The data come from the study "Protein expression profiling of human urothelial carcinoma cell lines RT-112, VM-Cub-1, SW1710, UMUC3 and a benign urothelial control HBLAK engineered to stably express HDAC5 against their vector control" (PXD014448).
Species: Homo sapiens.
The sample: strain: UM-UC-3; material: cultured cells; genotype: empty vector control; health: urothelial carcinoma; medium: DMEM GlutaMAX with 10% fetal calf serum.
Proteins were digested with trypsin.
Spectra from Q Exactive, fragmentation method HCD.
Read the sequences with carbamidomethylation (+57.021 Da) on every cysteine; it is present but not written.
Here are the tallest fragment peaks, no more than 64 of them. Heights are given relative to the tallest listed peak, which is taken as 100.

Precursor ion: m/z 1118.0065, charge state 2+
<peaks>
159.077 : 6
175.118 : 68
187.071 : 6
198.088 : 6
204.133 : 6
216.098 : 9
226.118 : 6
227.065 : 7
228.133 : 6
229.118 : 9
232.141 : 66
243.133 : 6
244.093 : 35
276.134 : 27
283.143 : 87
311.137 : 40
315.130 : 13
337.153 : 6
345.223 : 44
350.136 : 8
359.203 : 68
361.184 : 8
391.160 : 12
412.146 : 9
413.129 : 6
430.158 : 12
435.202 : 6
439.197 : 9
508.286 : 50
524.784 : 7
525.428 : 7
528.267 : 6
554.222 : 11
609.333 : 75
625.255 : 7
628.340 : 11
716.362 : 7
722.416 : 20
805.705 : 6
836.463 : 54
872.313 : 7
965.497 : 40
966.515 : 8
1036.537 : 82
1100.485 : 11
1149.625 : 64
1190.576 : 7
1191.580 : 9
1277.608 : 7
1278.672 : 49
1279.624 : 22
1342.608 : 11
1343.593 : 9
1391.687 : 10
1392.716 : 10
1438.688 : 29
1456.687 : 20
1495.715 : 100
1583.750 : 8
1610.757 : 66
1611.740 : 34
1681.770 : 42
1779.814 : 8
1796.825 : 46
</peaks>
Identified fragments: 175.118: y(1) +R; 232.141: y(2) +G; 345.223: y(3) +L; 508.286: y(4) +Y; 609.333: y(5) +T; 722.416: y(6) +I; 836.463: y(7) +N; 965.497: y(8) +E; 1036.537: y(9) +A; 1149.625: y(10) +L; 1278.672: y(11) +E; 1438.688: y(12) +C; 1495.715: y(13) +G; 1610.757: y(14) +D; 1681.770: y(15) +A; 1796.825: y(16) +D; 311.137: b(2) +YF; 439.197: b(3) +Q; 554.222: b(4) +D; 625.255: b(5) +A; 283.143: a(2); 159.077: internal DA-CO; 187.071: internal DA; 216.098: internal QD-CO; 228.133: internal NI; 243.133: internal EL; 244.093: internal QD; 276.134: internal FQ; 315.130: internal QDA; 391.160: internal FQD; 430.158: internal QDAD
Best match: YFQDADGCELAENITYLGR (very strong)
Modified residues: only the fixed ones; Formula: C97H143N25O34S; Monoisotopic mass: 2233.9950 Da; Mass error: +1.5 ppm; Backbone bonds with an ion: 17 of 18; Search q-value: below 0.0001; Protein: CWF19-like protein 1 (CWF19L1, Q69YN2); Position in protein: 80-98; Organism: Homo sapiens; Observed mass: 2233.998 Da